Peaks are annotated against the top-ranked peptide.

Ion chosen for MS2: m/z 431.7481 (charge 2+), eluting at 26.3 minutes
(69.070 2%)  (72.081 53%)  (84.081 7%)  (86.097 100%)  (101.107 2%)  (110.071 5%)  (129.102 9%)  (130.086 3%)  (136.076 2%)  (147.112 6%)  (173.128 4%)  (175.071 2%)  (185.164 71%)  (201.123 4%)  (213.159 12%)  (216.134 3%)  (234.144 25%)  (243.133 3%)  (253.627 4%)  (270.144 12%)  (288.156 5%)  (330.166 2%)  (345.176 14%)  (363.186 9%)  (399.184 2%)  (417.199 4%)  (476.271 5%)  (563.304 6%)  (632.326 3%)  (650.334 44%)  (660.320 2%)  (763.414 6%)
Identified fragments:
147.112,y1 +K
234.144,y2 +S
363.186,y3 +E
476.271,y4 +I
563.304,y5 +S
650.334,y6 +S
763.414,y7 +I
213.159,b2 +VI
129.102,y1-H2O
130.086,y1-NH3
216.134,y2-H2O
345.176,y3-H2O
632.326,y6-H2O
185.164,a2
173.128,int(IS-CO)
175.071,int(SS)
201.123,int(IS)
243.133,int(IE)
270.144,int(ISS-H2O)
288.156,int(ISS)
330.166,int(SIE)
417.199,int(SSIE)
72.081,V immonium
84.081,K-NH3 immonium
86.097,L/I immonium
101.107,K immonium
Interpretation: VISSIESK
Assignment confidence: 0.99
Mods: none
Molecular formula: C37H67N9O14
Calculated monoisotopic mass: 861.4807 Da
Precursor mass error: +1.0 ppm
Bond coverage: 7 of 7
Source protein: YWHAB_Q_Z (MEDL_691, A0A8S3PR18)
Location: 68-75
Organism: Mytilus edulis
Order not shown by the fragments: none

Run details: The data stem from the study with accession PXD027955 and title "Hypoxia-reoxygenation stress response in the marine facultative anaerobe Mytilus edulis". Taxon: Mytilus edulis. Experimental condition: material: digestive gland mitochondria; extract: phosphoprotein enrichment; treatment: normoxic control. Proteolysis: trypsin. Mass spectrometer: Q Exactive.